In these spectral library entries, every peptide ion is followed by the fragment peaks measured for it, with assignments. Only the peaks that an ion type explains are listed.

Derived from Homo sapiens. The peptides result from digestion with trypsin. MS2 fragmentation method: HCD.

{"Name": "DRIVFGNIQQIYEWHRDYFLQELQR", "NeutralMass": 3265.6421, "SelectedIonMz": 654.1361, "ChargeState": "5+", "peaks": [[120.081,2542,"Imm-F"],[136.076,522,"Imm-Y"],[172.072,519,"int. GN"],[175.119,967,"y1"],[214.155,685,"int. IQ-CO"],[242.150,984,"int. IQ"],[257.125,637,"int. QQ"],[303.178,1019,"y2"],[319.140,568,"int. FGN"],[328.180,423,"y5-H2O(2+)"],[385.220,1146,"b3"],[401.713,473,"b7(2+)"],[416.261,1984,"y3"],[458.255,857,"b8(2+)"],[484.288,4631,"b4"],[545.305,3301,"y4"],[631.357,2468,"b5"],[656.333,818,"y5-NH3"],[661.658,672,"y14(3+)"],[673.362,2686,"y5"],[684.357,839,"y10(2+)"],[688.380,2271,"b6"],[699.348,654,"y15(3+)"],[699.683,1101,"y15(3+) isotope"],[742.034,561,"y16(3+)"],[742.366,1282,"y16(3+) isotope"],[752.885,1307,"y11(2+)"],[774.430,643,"a7"],[778.722,2893,"b18(3+)"],[779.050,7510,"b18(3+) isotope"],[786.451,1033,"y6"],[802.419,10000,"b7"],[845.925,2026,"y12(2+)"],[910.446,1189,"y13(2+)"],[915.504,1219,"b8"],[933.513,443,"y7"],[991.981,3079,"y14(2+)"],[1048.523,1345,"y15(2+)"],[1096.573,515,"y8"],[1112.546,793,"y16(2+)"]]}
ID confidence: 99%

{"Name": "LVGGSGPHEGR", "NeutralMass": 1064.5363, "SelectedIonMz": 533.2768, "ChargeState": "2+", "peaks": [[185.165,5591,"a2"],[213.161,1475,"b2"],[232.141,539,"y2"],[298.151,257,"y5(2+)"],[361.182,512,"y3"],[370.179,351,"y7(2+)"],[398.687,254,"y8(2+)"],[418.194,443,"y9-H2O(2+)"],[427.199,2927,"y9(2+)"],[467.728,443,"y10-H2O(2+)"],[476.732,2018,"y10(2+)"],[595.297,1096,"y5"],[652.315,452,"y6"],[796.367,469,"y8"],[836.378,343,"y9-NH3"],[853.394,10000,"y9"],[952.447,464,"y10"]]}
ID confidence: 99%

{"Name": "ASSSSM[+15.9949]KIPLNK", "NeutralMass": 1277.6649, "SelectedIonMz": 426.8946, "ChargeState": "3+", "peaks": [[129.102,3064,"y1-H2O"],[130.086,982,"y1-NH3"],[131.081,2717,"y2(2+)"],[147.076,795,"int. SS-CO"],[147.113,1387,"y1"],[157.061,188,"int. SS-H2O"],[159.076,1874,"b2"],[175.071,573,"int. SS"],[183.149,788,"int. IP-CO"],[211.144,842,"int. IP"],[217.064,169,"int. SM[+15.9949]-H2O"],[235.073,268,"int. SM[+15.9949]"],[236.150,594,"y4(2+)"],[243.144,558,"y2-H2O"],[244.128,1088,"y2-NH3"],[261.155,3833,"y2"],[276.137,636,"int. M[+15.9949]K"],[325.186,906,"int. PLN"],[363.169,195,"int. SM[+15.9949]K"],[374.238,779,"y3"],[441.774,556,"y8-CH4SO(2+)"],[450.202,235,"int. SSM[+15.9949]K"],[453.280,887,"y4-H2O"],[454.268,832,"y4-NH3"],[471.292,10000,"y4"],[473.774,567,"y8(2+)"],[485.290,1087,"y9-CH4SO(2+)"],[517.288,906,"y9(2+)"],[528.804,2300,"y10-CH4SO(2+)"],[560.803,1511,"y10(2+)"],[572.319,1395,"y11-CH4SO(2+)"],[584.373,1265,"y5"],[604.322,1225,"y11(2+)"],[712.472,574,"y6"]]}
ID confidence: 99%

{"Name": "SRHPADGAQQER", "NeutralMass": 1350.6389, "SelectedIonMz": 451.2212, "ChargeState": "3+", "peaks": [[101.071,1066,"Imm-Q"],[110.072,1576,"Imm-H"],[129.066,304,"int. GA"],[141.102,1506,"int. PA-CO"],[169.097,1052,"int. PA"],[175.119,2468,"y1"],[191.103,337,"b3(2+)"],[227.116,1207,"b2-NH3"],[239.630,1656,"b4(2+)"],[244.141,3149,"b2"],[271.638,1051,"y4-H2O(2+)"],[275.148,2834,"b5(2+)"],[280.644,593,"y4(2+)"],[284.123,1373,"int. PAD"],[304.161,948,"y2"],[323.657,269,"b6-H2O(2+)"],[332.662,3889,"b6(2+)"],[353.205,831,"a3"],[361.173,4736,"b7(2+)"],[363.190,281,"b3-H2O"],[364.173,315,"b3-NH3"],[381.199,10000,"b3"],[396.692,1189,"b8(2+)"],[414.209,302,"y3-H2O"],[432.221,2505,"y3"],[445.215,751,"precursor-H2O(3+)"],[445.548,1012,"precursor-NH3(3+)"],[460.719,310,"b9(2+)"],[477.221,324,"y9-H2O(2+)"],[477.721,349,"y9-NH3(2+)"],[486.231,2371,"y9(2+)"],[542.268,876,"y4-H2O"],[543.253,1552,"y4-NH3"],[549.286,634,"b5"],[560.279,3289,"y4"],[631.313,919,"y5"],[664.313,953,"b6"],[671.309,321,"y6-NH3"],[688.336,4707,"y6"],[721.335,845,"b7"],[786.342,737,"y7-NH3"],[792.372,963,"b8"],[803.364,7065,"y7"],[874.403,1945,"y8"]]}
ID confidence: 99%